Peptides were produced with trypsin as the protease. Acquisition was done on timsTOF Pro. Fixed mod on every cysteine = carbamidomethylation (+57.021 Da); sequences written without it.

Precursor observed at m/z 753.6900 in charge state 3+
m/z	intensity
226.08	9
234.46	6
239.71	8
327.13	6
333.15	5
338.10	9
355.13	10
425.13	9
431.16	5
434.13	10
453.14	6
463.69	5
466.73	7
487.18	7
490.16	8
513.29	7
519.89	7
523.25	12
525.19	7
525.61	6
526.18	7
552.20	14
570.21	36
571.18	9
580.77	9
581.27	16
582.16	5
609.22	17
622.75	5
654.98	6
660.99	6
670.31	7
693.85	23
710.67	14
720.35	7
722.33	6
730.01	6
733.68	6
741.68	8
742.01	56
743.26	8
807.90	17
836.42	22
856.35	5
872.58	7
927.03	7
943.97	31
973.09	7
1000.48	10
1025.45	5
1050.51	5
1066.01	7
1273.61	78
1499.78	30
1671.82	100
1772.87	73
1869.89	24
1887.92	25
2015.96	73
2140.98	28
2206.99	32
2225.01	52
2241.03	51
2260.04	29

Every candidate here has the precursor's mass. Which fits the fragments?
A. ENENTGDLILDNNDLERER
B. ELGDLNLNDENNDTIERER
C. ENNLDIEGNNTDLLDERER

A

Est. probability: 99%
Peak labels: 226.08 = b2-H2O, 355.13 = b3-H2O, 487.18 = b4, 523.25 = y8^2, 570.21 = b5-H2O, 580.77 = y9^2, 693.85 = y11^2, 710.67 = y18^3, 807.90 = y13^2, 836.42 = y14^2, 943.97 = y16^2, 1273.61 = y10, 1499.78 = y12, 1671.82 = y14, 1772.87 = y15, 1869.89 = y16-NH3, 2015.96 = y17